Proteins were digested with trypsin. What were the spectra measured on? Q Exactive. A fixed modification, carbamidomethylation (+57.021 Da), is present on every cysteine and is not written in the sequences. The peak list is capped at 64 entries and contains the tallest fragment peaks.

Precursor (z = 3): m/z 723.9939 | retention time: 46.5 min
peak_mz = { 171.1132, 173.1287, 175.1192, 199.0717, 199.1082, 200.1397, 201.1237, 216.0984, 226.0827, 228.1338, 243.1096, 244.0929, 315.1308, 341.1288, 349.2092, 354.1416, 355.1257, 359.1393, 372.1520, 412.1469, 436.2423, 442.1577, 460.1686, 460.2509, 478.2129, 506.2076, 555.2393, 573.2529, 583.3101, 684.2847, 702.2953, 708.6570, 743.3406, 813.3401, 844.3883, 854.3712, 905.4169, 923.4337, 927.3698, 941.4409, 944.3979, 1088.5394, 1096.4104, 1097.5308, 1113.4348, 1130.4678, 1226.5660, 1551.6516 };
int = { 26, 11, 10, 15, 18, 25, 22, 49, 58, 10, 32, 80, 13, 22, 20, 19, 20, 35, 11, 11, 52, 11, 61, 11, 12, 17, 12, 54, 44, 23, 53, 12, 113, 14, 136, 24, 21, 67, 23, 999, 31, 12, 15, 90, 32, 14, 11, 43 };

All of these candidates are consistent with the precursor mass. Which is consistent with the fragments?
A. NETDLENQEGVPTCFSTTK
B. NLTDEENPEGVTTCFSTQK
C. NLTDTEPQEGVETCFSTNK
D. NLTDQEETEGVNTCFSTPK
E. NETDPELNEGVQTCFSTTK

Best fit: A

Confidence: 0.99
Labelled peaks:
171.1132 internal-PT-CO
199.1082 internal-PT
216.0984 a2
226.0827 b2-H2O
243.1096 internal-NQ
244.0929 b2
315.1308 internal-QEG
341.1288 internal-PTC-H2O
349.2092 y3
354.1416 internal-ENQ-H2O
359.1393 internal-PTC
372.1520 internal-ENQ
436.2423 y4
442.1577 b4-H2O
460.1686 b4
506.2076 internal-PTCF
555.2393 b5-H2O
573.2529 b5
583.3101 y5
684.2847 b6-H2O
702.2953 b6
743.3406 y6
844.3883 y7
923.4337 y8-H2O
927.3698 b8-NH3
941.4409 y8
944.3979 b8
1097.5308 y10
1113.4348 b10-NH3
1130.4678 b10
1226.5660 y11